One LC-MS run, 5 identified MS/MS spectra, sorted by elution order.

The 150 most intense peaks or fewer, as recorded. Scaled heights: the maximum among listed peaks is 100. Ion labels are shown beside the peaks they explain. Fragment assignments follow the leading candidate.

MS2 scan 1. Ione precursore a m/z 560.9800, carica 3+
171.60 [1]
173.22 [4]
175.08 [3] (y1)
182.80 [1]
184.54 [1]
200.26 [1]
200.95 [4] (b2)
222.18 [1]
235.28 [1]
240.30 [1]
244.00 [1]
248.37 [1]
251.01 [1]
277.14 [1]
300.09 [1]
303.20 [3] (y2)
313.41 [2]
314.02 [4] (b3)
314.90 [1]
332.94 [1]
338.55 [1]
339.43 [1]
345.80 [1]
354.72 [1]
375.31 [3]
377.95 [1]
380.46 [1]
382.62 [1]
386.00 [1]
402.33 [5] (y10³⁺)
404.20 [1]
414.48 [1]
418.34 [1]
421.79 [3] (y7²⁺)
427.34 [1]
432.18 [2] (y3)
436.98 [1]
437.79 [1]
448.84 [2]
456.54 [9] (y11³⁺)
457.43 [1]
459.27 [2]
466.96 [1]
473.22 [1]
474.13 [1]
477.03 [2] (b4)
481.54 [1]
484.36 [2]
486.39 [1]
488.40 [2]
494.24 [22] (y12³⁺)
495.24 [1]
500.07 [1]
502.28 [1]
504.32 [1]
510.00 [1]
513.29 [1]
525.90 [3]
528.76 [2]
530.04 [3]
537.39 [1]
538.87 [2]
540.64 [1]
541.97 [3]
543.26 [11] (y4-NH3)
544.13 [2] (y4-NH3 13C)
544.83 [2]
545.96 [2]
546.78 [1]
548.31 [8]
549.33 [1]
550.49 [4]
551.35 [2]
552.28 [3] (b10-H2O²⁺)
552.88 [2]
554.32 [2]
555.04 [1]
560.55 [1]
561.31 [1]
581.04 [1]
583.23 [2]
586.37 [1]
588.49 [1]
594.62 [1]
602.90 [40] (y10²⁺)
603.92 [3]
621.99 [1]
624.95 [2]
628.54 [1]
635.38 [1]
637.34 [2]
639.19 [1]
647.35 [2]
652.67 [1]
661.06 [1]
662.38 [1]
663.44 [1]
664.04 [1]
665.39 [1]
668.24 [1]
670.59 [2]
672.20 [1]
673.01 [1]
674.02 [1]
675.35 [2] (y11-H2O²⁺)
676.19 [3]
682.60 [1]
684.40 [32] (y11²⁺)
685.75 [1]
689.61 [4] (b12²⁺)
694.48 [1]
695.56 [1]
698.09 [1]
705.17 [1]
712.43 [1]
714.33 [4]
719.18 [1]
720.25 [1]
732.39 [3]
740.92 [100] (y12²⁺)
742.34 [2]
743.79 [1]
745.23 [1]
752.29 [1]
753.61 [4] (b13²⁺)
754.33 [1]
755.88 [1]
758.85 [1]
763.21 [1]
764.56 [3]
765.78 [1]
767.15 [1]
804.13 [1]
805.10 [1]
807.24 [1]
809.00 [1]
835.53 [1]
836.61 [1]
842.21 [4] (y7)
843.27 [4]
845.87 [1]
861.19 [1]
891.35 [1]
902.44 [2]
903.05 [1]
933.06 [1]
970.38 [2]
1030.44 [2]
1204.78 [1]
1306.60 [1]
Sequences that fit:
* TVIYPHKPANQEKR	firm, 99%

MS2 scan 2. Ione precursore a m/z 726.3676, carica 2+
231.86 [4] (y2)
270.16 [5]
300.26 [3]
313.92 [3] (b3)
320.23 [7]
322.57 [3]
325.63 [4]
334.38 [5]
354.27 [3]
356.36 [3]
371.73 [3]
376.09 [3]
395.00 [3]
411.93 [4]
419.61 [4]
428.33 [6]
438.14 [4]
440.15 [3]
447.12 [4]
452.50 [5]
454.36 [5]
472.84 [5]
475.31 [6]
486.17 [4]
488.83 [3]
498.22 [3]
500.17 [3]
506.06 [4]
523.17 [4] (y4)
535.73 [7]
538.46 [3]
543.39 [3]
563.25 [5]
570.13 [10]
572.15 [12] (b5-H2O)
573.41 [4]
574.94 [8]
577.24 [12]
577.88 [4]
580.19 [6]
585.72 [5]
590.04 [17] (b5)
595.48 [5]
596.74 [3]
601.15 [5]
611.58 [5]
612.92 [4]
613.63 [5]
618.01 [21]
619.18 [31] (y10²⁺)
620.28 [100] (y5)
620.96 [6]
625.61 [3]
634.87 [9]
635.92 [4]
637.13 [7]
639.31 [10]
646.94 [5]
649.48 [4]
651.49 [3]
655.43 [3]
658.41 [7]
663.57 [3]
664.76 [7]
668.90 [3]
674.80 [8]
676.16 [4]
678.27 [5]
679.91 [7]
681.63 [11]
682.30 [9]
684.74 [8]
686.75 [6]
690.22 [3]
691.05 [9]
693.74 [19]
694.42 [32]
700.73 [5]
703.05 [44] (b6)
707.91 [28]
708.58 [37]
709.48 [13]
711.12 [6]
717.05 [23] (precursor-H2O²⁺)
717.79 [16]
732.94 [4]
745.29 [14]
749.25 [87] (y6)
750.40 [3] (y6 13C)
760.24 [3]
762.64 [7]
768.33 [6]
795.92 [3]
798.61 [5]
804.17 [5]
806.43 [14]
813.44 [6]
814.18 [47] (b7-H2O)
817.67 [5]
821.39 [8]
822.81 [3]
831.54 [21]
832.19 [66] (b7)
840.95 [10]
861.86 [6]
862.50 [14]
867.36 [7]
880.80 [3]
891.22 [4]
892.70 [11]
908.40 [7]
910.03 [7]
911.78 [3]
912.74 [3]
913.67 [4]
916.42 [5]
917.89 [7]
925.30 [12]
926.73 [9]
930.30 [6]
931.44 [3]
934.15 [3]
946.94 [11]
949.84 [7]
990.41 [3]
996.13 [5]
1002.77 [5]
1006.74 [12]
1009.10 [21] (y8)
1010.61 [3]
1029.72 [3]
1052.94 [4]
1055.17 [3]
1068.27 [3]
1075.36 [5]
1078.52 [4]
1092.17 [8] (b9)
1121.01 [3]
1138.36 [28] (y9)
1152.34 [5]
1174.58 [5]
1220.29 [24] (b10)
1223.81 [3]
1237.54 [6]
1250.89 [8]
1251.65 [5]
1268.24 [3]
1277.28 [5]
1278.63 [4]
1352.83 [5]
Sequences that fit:
* TLVEM(ox)IEPYQGR	firm, 99%

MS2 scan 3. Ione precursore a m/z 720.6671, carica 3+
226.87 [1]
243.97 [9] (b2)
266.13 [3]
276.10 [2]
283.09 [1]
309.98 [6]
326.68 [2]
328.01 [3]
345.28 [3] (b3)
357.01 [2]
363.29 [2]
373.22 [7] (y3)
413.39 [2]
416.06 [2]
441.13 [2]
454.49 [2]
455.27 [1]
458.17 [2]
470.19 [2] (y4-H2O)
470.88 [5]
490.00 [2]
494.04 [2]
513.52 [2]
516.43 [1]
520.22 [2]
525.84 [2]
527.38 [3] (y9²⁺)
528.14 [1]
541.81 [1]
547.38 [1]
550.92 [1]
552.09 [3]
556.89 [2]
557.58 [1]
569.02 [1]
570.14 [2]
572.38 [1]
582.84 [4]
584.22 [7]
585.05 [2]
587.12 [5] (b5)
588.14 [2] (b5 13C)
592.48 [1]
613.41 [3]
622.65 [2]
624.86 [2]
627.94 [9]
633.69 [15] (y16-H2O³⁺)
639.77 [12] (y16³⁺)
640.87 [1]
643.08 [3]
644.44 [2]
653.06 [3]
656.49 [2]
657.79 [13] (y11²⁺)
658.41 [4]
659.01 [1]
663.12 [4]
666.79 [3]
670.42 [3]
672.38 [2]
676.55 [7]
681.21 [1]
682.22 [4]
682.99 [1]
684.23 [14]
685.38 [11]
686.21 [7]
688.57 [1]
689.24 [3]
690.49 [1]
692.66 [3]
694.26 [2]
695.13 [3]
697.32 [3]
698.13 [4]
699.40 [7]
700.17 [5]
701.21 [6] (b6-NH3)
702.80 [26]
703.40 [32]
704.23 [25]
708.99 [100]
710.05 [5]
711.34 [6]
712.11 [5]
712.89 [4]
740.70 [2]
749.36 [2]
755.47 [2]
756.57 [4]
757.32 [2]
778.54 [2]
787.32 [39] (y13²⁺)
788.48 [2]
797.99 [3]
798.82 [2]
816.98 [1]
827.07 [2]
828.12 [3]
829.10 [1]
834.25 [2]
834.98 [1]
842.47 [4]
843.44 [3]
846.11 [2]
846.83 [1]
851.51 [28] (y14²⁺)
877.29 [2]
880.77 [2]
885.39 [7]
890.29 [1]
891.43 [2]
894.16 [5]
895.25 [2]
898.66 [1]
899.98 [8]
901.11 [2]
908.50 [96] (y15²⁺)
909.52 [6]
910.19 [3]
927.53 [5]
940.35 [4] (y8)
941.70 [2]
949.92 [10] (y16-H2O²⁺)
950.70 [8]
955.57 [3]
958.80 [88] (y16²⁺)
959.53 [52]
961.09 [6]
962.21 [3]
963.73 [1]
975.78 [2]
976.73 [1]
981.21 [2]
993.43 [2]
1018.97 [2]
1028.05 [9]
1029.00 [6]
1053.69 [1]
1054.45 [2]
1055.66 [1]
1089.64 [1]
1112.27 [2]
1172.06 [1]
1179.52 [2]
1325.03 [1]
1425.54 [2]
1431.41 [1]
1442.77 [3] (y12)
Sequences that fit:
* DQTNQMQFNILDSHDTPR	firm, 99%

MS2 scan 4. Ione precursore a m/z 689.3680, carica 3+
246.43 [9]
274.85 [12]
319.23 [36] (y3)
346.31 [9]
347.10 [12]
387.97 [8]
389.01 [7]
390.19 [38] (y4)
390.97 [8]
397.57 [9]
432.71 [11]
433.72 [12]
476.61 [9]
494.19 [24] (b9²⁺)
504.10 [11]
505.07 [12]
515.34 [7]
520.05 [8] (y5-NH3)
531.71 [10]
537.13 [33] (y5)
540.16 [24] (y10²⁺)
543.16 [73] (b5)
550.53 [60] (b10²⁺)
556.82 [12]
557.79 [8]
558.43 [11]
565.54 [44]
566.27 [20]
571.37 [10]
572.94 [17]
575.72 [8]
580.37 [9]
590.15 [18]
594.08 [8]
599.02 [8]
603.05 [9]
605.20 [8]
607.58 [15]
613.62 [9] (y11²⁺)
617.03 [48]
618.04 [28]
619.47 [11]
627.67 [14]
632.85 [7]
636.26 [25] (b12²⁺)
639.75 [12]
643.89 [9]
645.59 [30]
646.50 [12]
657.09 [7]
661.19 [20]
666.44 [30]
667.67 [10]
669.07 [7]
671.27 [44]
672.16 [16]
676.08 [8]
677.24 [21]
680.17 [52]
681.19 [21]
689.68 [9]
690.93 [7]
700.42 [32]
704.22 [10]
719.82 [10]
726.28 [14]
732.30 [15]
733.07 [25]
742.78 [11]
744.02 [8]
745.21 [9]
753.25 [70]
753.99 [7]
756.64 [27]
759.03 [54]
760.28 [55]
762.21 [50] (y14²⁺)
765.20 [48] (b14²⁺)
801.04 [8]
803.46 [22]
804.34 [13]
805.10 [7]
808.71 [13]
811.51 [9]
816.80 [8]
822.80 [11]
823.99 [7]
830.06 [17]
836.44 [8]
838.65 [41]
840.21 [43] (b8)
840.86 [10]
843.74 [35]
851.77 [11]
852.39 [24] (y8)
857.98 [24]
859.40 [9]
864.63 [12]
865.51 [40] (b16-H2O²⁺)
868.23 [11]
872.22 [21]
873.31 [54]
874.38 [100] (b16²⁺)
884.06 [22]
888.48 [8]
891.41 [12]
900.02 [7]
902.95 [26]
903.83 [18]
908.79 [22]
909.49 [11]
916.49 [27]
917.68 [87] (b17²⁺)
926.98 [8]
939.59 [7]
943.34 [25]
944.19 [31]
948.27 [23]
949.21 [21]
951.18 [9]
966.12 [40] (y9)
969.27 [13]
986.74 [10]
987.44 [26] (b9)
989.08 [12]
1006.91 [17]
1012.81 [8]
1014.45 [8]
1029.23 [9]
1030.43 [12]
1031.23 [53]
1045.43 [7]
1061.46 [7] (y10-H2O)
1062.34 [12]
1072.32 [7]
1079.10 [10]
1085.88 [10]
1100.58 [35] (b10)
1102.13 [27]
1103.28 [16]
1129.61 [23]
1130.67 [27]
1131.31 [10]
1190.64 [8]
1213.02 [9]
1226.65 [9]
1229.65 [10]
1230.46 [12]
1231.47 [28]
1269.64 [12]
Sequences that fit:
* KIMAVPTVFLNGEEFASGR	firm, 99%

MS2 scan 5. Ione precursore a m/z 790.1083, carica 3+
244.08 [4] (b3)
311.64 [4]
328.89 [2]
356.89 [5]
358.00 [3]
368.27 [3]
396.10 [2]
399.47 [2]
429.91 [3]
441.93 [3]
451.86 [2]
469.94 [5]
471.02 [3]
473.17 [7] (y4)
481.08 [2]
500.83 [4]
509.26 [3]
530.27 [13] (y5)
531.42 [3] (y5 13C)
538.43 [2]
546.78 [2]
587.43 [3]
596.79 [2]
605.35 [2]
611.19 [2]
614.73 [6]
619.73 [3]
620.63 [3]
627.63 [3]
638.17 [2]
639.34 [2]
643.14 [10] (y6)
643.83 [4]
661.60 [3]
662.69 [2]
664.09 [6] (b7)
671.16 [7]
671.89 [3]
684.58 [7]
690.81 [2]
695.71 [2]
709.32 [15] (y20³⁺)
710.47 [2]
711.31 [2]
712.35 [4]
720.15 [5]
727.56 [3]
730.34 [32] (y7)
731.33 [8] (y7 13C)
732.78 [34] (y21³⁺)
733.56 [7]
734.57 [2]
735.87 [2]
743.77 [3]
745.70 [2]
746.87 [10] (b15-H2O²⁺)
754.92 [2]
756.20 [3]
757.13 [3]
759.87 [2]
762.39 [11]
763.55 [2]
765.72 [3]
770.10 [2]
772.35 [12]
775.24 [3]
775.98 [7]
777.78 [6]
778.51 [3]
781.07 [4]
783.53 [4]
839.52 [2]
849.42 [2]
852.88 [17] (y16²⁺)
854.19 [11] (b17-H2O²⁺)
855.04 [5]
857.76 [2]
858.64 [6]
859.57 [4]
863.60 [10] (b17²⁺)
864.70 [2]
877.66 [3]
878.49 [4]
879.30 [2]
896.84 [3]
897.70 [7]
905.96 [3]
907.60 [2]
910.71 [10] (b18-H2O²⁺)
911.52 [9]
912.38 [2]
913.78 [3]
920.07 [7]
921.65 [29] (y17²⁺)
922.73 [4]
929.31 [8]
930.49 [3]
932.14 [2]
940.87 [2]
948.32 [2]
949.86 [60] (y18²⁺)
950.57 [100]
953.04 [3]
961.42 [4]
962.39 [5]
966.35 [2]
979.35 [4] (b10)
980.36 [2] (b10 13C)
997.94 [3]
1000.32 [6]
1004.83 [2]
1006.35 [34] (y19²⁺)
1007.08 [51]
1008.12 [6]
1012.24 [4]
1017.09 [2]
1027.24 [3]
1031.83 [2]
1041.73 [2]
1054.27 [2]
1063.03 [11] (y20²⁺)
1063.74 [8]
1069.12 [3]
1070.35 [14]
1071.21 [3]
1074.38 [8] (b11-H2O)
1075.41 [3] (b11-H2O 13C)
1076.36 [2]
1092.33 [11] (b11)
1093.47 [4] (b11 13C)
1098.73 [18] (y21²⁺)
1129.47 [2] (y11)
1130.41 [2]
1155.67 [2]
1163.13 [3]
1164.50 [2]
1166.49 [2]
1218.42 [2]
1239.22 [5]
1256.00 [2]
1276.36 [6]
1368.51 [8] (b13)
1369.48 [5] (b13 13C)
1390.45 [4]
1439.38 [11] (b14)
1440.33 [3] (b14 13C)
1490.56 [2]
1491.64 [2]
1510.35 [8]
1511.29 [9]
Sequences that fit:
* TAALIGHDVTLFEAAKSLGGQLR	firm, 99%

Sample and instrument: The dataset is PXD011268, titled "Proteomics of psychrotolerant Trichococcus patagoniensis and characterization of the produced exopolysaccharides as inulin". This one is from Trichococcus patagoniensis. The sample: strain: DSM 18806T; material: cells; treatment: growth at 0 °C; extract: French press lysate, in-gel tryptic digest; fraction: gel slice b. Enzyme used for proteolysis: trypsin. Acquisition: CID on LTQ Orbitrap. Low-resolution MS/MS; allow 0.5 m/z on fragment masses.